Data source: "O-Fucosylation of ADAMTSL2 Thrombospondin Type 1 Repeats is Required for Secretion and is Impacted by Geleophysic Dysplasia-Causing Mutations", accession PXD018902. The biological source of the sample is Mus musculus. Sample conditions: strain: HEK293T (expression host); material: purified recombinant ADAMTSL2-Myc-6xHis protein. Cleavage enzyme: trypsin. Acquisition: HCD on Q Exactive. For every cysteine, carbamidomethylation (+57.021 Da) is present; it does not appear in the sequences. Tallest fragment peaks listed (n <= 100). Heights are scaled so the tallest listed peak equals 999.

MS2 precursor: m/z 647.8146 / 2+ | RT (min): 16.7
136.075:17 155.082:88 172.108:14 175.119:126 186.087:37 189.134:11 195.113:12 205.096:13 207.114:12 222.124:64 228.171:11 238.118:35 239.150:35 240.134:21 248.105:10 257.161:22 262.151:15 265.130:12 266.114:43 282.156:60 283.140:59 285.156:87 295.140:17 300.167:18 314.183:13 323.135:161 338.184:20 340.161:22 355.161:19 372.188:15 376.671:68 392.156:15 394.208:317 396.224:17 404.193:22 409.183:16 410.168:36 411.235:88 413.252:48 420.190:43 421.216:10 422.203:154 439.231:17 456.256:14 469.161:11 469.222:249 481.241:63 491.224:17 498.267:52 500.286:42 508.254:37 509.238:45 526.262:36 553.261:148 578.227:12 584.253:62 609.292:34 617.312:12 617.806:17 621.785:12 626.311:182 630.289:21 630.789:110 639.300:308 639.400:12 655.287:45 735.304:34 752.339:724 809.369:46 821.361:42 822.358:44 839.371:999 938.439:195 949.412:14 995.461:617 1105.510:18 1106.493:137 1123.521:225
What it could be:
- [+43.0058]-KQGVSPADMYR, 90%
Modified residues: carbamylation on the N-terminus
Molecular formula: C54H87N17O18S
Matched intensity: 68%
Backbone bonds with an ion: 10 of 10
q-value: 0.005
Protein match: ADAMTS-like protein 2 (Adamtsl2, Q7TSK7)
Labelled peaks:
136.075: Imm-Y
172.108: b1+
175.119: y1+
186.087: QG internal
282.156: b2-H2O+
283.140: b2-NH3+
285.156: QGV internal
300.167: b2+
338.184: y2+
340.161: b3-NH3+
372.188: QGVS internal
376.671: y6++
420.190: y7++
439.231: b4-NH3+
456.256: b4+
469.222: y3+
526.262: b5-NH3+
553.261: y10-H2O++
578.227: PADMY internal
584.253: y4+
639.300: precursor-NH3++
655.287: y5+
752.339: y6+
821.361: y7-H2O+
822.358: y7-H2O+ isotope
839.371: y7+
938.439: y8+
995.461: y9+
1105.510: y10-H2O+
1106.493: y10-NH3+
1123.521: y10+